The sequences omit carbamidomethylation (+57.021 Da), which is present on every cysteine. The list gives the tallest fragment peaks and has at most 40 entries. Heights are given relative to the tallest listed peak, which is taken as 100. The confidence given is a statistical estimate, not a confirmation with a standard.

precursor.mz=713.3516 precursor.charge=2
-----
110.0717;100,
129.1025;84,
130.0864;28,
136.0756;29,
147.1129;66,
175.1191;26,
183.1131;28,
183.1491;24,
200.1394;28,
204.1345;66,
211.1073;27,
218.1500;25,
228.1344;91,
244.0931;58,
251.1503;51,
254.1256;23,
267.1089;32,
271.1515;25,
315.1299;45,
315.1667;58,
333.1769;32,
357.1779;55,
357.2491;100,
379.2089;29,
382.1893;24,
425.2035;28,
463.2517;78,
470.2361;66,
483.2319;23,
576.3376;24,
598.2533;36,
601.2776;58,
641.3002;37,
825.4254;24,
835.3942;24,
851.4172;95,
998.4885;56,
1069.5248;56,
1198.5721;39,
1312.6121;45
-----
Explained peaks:
110.0717 imm. H
129.1025 y1-H2O
130.0864 y1-NH3
147.1129 y1
200.1394 a2
204.1345 y2
211.1073 b2-NH3
228.1344 b2
244.0931 internal NE
251.1503 internal HL
267.1089 internal HE
315.1299 internal NEA
315.1667 y3-H2O
333.1769 y3
357.1779 b3
382.1893 internal HLM
470.2361 y4
601.2776 y5
825.4254 b7
851.4172 y7
998.4885 y8
1069.5248 y9
1198.5721 y10
1312.6121 y11
ID: INEAFHLMHEGK
Confidence in the match: 0.99
Alternatives: nothing close
PTMs: none
Formula: C63H96N18O18S
Calculated monoisotopic mass: 1424.6871 Da
Bond coverage: 10 of 11
Neutral mass: 1424.689 Da
Residues whose order the peaks leave open: H6-L7

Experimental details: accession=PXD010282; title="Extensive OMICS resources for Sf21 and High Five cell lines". Species in the dataset: Spodoptera frugiperda and Trichoplusia ni. Sample conditions: strain: Sf21; material: cells; extract: tryptic peptides, high pH reversed-phase prefractionated; method: MaxQuant Andromeda peak list, HCD FTMS. The protein sample was treated with trypsin for digestion. Fragment m/z values are singly charged equivalents where a charge could be assigned, and as recorded otherwise.